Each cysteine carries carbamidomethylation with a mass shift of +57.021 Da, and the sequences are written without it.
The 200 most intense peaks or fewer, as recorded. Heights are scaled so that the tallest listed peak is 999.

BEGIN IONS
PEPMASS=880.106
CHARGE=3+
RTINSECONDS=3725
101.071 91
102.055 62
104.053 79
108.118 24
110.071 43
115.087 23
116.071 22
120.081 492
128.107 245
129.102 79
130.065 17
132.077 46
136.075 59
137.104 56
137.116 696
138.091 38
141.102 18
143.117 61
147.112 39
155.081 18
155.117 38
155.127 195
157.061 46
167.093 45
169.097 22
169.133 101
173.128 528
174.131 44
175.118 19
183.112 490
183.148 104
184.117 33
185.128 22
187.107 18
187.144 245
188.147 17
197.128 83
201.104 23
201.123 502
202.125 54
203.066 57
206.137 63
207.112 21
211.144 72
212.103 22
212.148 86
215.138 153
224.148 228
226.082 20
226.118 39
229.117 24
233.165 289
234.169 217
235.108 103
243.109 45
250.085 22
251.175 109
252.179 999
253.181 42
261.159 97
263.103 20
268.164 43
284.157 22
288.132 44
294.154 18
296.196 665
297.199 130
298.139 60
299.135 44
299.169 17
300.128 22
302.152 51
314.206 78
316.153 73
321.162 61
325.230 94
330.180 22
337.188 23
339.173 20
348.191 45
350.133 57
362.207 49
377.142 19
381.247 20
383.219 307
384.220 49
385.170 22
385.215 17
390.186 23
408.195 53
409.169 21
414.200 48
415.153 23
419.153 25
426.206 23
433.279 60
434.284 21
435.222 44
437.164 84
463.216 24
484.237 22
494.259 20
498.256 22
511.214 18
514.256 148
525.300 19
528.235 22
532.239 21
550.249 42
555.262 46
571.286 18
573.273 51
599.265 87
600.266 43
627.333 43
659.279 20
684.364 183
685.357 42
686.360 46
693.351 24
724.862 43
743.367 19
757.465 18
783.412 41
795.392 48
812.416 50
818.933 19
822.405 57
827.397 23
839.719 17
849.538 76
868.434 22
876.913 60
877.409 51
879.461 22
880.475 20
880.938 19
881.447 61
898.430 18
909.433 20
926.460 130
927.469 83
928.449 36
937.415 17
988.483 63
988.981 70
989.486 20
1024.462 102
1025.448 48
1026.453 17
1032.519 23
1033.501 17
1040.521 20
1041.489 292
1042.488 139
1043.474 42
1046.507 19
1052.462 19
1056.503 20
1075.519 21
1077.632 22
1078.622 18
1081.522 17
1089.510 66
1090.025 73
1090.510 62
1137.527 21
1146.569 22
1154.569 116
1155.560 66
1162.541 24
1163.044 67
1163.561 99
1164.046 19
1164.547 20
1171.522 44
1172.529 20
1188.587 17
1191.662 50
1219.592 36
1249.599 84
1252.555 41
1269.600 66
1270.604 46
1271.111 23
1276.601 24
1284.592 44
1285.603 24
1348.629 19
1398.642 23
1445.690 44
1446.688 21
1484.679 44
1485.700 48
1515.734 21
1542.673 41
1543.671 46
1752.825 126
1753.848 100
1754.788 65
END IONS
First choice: VTLFSDSK[Label:13C(6)15N(2)]PLGSEDIDNQGLMMPK[Label:13C(6)15N(2)]
How sure: 0.99
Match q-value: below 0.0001 | Taxon: Homo sapiens | Observed mass: 2637.296 Da | Residues the ladder does not order: V1-T2, S5-D6, S7-K8, P9-L10
Peaks accounted for:
mz,ion
155.127,y1
252.179,y2
383.219,y3
514.256,y4
627.333,y5
684.364,y6
812.416,y7
926.460,y8
1041.489,y9
1154.569,y10
1269.600,y11
1398.642,y12
1485.700,y13
1542.673,y14
1752.825,y16
876.913,y16(2+)
988.483,y18(2+)
1089.510,y20(2+)
1163.044,y21(2+)
1219.592,y22(2+)
201.123,b2
314.206,b3
685.357,b13(2+)
137.116,y1-H2O
234.169,y2-H2O
795.392,y7-NH3
909.433,y8-NH3
1024.462,y9-NH3
1137.527,y10-NH3
1252.555,y11-NH3
183.112,b2-H2O
296.196,b3-H2O
435.222,b8-NH3(2+)
173.128,a2
183.148,int PL-CO
187.144,int TL-CO
197.128,int TL-H2O
203.066,int SD
206.137,int SK[Label:13C(6)15N(2)]-H2O
207.112,int FS-CO
211.144,int PL
215.138,int TL
224.148,int SK[Label:13C(6)15N(2)]
229.117,int DI
233.165,int LF-CO
235.108,int FS
243.109,int NQ
261.159,int LF
268.164,int PLG
299.169,int QGL
300.128,int NQG
302.152,int GLM
321.162,int DSK[Label:13C(6)15N(2)]-H2O
330.180,int LFS-H2O
339.173,int DSK[Label:13C(6)15N(2)]
348.191,int LFS
350.133,int FSD
362.207,int TLF
415.153,int DNQG
426.206,int SDSK[Label:13C(6)15N(2)]
434.284,int SK[Label:13C(6)15N(2)]PL
437.164,int FSDS
463.216,int LFSD
484.237,int PLGSE
599.265,int PLGSED
101.071,immonium Q
102.055,immonium E
104.053,immonium M
120.081,immonium F
174.131,a2 iso1
184.117,b2-H2O iso1
188.147,int TL-CO iso1
202.125,b2 iso1
253.181,y2 iso1
297.199,b3-H2O iso1
384.220,y3 iso1
600.266,int PLGSED iso1
877.409,y16(2+) iso1
927.469,y8 iso1
988.981,y18(2+) iso1
989.486,y18(2+) iso2
1042.488,y9 iso1
1270.604,y11 iso1
1543.671,y14 iso1

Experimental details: Organism: Homo sapiens. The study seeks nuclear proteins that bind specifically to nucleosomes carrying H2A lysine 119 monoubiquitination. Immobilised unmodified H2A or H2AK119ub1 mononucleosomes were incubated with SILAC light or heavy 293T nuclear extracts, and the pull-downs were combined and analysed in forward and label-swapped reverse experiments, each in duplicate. The proteins were cleaved with trypsin. Instrument used: Q Exactive. Fragmentation used: HCD.